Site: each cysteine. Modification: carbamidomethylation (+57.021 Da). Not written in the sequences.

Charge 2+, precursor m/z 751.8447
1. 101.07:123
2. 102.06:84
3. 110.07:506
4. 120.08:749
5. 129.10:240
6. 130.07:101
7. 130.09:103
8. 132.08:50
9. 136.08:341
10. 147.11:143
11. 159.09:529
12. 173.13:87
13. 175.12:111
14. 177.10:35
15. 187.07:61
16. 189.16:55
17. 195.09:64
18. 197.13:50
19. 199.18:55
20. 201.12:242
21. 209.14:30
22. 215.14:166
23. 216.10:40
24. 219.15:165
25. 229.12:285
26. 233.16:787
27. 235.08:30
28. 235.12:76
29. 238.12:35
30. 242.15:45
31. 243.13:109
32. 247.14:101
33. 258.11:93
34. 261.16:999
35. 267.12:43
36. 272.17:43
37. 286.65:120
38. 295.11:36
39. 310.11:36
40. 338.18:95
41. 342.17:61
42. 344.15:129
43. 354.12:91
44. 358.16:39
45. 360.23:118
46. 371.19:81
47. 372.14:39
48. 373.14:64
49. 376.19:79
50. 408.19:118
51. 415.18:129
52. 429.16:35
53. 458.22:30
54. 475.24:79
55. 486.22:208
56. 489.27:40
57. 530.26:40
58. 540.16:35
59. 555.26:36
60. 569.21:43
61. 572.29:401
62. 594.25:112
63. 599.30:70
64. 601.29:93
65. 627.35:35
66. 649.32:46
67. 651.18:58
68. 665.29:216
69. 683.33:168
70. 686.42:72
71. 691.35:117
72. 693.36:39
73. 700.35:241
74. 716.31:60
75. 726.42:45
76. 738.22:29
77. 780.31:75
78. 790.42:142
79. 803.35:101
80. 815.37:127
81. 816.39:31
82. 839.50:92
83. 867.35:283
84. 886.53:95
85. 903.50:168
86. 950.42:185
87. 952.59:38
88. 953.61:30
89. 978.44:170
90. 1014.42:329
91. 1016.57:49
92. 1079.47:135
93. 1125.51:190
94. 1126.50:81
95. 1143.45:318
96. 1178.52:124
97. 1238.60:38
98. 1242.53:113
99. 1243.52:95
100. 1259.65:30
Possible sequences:
1. IFVEFSDAGEM[Oxidation]NK | 99%
PTMs: oxidation on M11
Monoisotopic mass: 1501.6759 Da
Error: -0.7 ppm
Protein: Poly(U)-binding-splicing factor PUF60-B (puf60b, Q6IQE0)
Location: 472-484
Ion assignments: b2 at 261.16 | a2 at 233.16 | imm. F at 120.08 | y9 at 1014.42 | y10 at 1143.45 | y8 at 867.35 | y1-H2O at 129.10 | y6 at 665.29 | y9-CH4SO at 950.42 | y1 at 147.11 | y3 at 408.19 | b3 at 360.23 | b11 at 1242.53 | y5 at 594.25 | y1-NH3 at 130.09 | y8-CH4SO at 803.35 | y6-CH4SO at 601.29 | int AGE at 258.11 | imm. E at 102.06 | int FVE at 376.19 | y7 at 780.31 | int DAGE at 373.14 | b4 at 489.27 | y5-CH4SO at 530.26

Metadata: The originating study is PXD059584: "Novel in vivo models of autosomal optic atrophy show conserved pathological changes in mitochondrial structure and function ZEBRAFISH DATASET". The sample was sourced from Danio rerio. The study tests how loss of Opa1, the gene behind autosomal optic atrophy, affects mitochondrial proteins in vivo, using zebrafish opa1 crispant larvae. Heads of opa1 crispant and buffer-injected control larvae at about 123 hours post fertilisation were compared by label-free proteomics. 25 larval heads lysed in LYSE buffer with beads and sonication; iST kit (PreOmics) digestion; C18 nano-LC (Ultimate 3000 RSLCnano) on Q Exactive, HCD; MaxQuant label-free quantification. Conditions of this sample: material: larval heads. The protease used was trypsin. MS instrument: Q Exactive. The peak lists were processed by MaxQuant, which moves fragments of known charge to their 1+ m/z.